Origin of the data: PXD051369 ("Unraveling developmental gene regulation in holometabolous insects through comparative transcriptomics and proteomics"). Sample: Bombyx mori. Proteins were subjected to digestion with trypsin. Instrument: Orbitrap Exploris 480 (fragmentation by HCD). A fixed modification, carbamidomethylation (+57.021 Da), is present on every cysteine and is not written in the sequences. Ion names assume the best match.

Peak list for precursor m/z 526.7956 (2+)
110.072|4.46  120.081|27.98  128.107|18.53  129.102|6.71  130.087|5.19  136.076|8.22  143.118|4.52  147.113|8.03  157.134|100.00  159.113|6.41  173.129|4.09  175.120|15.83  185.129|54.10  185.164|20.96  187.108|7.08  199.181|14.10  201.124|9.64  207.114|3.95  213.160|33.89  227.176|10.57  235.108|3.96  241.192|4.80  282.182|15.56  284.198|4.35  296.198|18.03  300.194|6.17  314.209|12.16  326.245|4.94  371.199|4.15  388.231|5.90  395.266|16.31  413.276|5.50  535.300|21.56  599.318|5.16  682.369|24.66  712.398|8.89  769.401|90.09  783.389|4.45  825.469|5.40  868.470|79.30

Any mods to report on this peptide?
The answer is no.

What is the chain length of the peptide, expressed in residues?
Number of residues: 9.

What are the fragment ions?
y1 at 175.12 | y3 at 388.23 | y4 at 535.30 | y5 at 682.37 | y6 at 769.40 | y7 at 868.47 | b2 at 185.13 | b3 at 284.20 | a2 at 157.13 | internal VS-CO at 159.11 | internal IV-CO at 185.16 | internal VS at 187.11 | internal SF-CO at 207.11 | internal IV at 213.16 | internal SF at 235.11 | internal IVS-H2O at 282.18 | internal IVS at 300.19 | imm. F at 120.08

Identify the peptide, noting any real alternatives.
  AIVSFFNVR (0.90)